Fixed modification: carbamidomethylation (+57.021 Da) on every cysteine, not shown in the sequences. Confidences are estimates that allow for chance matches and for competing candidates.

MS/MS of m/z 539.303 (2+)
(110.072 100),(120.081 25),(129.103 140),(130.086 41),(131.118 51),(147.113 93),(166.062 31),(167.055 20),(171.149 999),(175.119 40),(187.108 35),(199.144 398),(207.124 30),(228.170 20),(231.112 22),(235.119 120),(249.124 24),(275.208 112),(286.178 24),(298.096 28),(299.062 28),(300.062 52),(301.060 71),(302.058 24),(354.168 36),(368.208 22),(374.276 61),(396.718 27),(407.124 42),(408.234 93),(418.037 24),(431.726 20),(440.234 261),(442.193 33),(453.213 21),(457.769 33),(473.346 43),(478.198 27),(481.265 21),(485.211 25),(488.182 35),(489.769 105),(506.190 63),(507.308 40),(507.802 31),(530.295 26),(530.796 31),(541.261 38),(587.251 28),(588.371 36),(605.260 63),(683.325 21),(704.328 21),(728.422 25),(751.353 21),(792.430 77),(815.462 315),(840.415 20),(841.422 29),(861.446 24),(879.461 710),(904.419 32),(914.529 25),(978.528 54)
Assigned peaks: 147.113: y1 | 275.208: y2 | 374.276: y3 | 473.346: y4 | 588.371: y5 | 368.208: y6 2+ | 792.430: y7 | 396.718: y7 2+ | 879.461: y8 | 440.234: y8 2+ | 978.528: y9 | 489.769: y9 2+ | 199.144: b2 | 286.178: b3 | 605.260: b6 | 704.328: b7 | 129.103: y1-H2O | 130.086: y1-NH3 | 815.462: y8-CH4SO | 861.446: y8-H2O | 408.234: y8-CH4SO 2+ | 914.529: y9-CH4SO | 457.769: y9-CH4SO 2+ | 541.261: b6-CH4SO | 587.251: b6-H2O | 171.149: a2 | 530.295: p-H2O 2+ | 187.108: internal VS | 228.170: internal VK | 407.124: internal SGM(ox)D | 530.796: p-H2O 2+ 13C
Peptide call: VVSGM(ox)DVVKK
Confidence in the match: firm
Not ruled out: none
Modified residues: oxidation on M5
Elemental formula: C46H84N12O15S
Theoretical neutral mass: 1076.5900 Da
Intensity explained: 77%
Backbone bonds with an ion: 9 of 9
Precursor neutral mass: 1076.591 Da
Order not fixed by the main ion series: none

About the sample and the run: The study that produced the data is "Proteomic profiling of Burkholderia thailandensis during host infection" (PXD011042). Species in the dataset: Homo sapiens and Burkholderia thailandensis. Conditions of this sample: extract: total lysate (input); fraction: gel band 9. Digestion of the proteins employed trypsin. Measurements were performed with Q Exactive as the instrument.